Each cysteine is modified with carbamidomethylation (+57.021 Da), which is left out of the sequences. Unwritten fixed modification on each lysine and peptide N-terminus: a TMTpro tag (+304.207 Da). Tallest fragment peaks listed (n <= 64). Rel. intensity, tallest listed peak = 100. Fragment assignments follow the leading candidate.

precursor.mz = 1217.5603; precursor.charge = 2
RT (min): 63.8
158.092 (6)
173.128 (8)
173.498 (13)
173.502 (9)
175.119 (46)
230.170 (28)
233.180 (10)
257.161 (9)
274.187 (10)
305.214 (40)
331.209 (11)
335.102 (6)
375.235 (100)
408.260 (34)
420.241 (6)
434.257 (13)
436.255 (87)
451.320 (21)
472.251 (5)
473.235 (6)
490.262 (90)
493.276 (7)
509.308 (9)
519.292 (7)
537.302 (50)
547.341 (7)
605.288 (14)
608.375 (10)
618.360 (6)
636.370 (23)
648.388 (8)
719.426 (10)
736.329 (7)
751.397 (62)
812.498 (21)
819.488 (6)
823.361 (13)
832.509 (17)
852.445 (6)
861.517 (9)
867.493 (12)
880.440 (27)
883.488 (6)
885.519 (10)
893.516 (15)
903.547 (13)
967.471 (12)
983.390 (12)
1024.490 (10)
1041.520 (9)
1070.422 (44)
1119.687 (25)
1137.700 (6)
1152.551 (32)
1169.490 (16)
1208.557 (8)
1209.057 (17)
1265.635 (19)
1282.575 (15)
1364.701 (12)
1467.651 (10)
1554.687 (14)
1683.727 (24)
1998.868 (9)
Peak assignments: 175.119 [y1 +R], 274.187 [y2 +V], 375.235 [y3 +T], 490.262 [y4 +D], 605.288 [y5 +D], 736.329 [y6 +M], 823.361 [y7 +S], 983.390 [y8 +C], 1070.422 [y9 +S], 1169.490 [y10 +V], 1282.575 [y11 +L], 1467.651 [y13 +GQ], 1554.687 [y14 +S], 1683.727 [y15 +E], 1998.868 [y18 +TVD], 436.255 [b1 +M], 537.302 [b2 +T], 636.370 [b3 +V], 751.397 [b4 +D], 880.440 [b5 +E], 967.471 [b6 +S], 1024.490 [b7 +G], 1152.551 [b8 +Q], 1265.635 [b9 +L], 1364.701 [b10 +V], 158.092 [y1-NH3], 257.161 [y2-NH3], 472.251 [y4-H2O], 473.235 [y4-NH3], 519.292 [b2-H2O], 618.360 [b3-H2O], 408.260 [a1], 509.308 [a2], 608.375 [a3], 852.445 [a5], 1208.557 [prec-H2O²⁺], 1209.057 [prec-NH3²⁺], 335.102 [SCS internal], 305.214 [whole tag]
Matches:
1) MTVDESGQLVSCSMDDTVR - 99%
Mods: only the fixed ones | Precursor error: -3.5 ppm | Intensity explained: 76% | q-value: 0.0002 | Protein match: WD repeat-containing protein 1 (Wdr1, Q5RKI0) | Protein positions: 371-389 | Species: Rattus norvegicus | Order taken from the database: none

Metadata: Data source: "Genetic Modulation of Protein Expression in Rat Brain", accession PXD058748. This one is from Rattus norvegicus. Experimental condition: material: whole brain. Digestion was done with trypsin. The fragmentation method was HCD, and the measurements were made on Orbitrap Fusion.